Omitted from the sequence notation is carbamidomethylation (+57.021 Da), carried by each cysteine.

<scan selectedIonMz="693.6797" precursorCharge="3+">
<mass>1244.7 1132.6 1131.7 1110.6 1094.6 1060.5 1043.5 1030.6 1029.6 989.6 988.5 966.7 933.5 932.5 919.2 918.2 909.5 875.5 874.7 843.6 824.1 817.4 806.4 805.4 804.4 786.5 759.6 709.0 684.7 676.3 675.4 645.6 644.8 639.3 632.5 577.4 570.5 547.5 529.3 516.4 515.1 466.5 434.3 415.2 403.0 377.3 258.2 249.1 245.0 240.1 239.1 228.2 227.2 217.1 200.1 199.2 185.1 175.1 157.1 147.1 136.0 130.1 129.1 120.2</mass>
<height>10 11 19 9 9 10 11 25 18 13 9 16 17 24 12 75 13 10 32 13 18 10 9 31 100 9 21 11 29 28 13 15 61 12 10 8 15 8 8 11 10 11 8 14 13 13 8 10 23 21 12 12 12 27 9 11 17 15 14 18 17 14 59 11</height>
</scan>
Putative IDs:
1) FPSTETATLAQKPSQDTEK 0.90
Precursor error: +0.2 ppm | Explained intensity: 57% | Bond coverage: 13 of 18 | Neutral mass: 2078.017 Da | Residues whose order the peaks leave open: A7-T8, P13-D16, T17-E18
Fragment matches:
804.4	y7
918.2	y17^2
644.8	y18^3
129.1	y1-18
874.7	y16^2
805.4	y7 iso1
217.1	a2
932.5	y8
245.0	b2
759.6	y14^2
1131.7	y10
824.1	y15^2
147.1	y1
933.5	y8 iso1
966.7	y18^2
415.2	b4-18
377.3	y3
227.2	b2-18
1043.5	y9-17
709.0	y13^2
120.2	F immonium
1132.6	y10 iso1
1244.7	y11
817.4	b8-18
1060.5	y9
258.2	y2-18

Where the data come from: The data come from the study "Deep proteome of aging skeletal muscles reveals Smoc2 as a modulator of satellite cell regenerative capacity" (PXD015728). The sample originates from Homo sapiens. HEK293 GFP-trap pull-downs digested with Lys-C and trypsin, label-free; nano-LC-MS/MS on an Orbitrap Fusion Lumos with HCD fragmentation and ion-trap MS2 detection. Protease for the digest: trypsin. The instrument used was Orbitrap Fusion Lumos. Fragment tolerance: 0.5 m/z.